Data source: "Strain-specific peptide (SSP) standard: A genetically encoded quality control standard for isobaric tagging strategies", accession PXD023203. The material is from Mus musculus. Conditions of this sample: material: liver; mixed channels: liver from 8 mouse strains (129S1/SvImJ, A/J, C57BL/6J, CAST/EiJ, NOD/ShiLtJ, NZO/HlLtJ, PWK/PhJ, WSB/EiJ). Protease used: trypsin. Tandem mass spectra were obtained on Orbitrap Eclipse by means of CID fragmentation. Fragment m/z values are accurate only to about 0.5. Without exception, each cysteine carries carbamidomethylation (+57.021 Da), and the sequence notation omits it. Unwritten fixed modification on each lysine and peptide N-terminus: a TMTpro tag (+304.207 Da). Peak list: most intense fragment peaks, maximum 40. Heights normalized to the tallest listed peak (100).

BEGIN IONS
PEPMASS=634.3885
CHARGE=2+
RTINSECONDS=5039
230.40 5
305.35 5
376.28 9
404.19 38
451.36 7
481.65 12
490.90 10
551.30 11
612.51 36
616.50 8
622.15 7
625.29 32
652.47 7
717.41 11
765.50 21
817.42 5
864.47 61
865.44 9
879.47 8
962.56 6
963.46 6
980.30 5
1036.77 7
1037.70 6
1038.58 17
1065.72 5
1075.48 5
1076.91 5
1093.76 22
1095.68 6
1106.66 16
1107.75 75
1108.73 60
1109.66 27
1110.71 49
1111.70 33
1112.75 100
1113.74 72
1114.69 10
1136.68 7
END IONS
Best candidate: VFTINTLR [0.99]
Modified residues: only the fixed ones
Chemical formula: C52[13C]7H99N13[15N]2O15
Precursor mass error: +0.3 ppm
Matched intensity: 31%
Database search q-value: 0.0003
Protein's organism: Mus musculus
Neutral mass: 1266.762 Da
Order not fixed by the main ion series: T6-L7
Fragment ions: 616.50 y5, 717.41 y6, 864.47 y7, 404.19 b1, 551.30 b2, 652.47 b3, 765.50 b4, 879.47 b5, 1093.76 b7, 962.56 b6-H2O, 963.46 b6-NH3, 1075.48 b7-H2O, 376.28 a1, 1065.72 a7, 625.29 precursor-H2O++, 865.44 y7 13C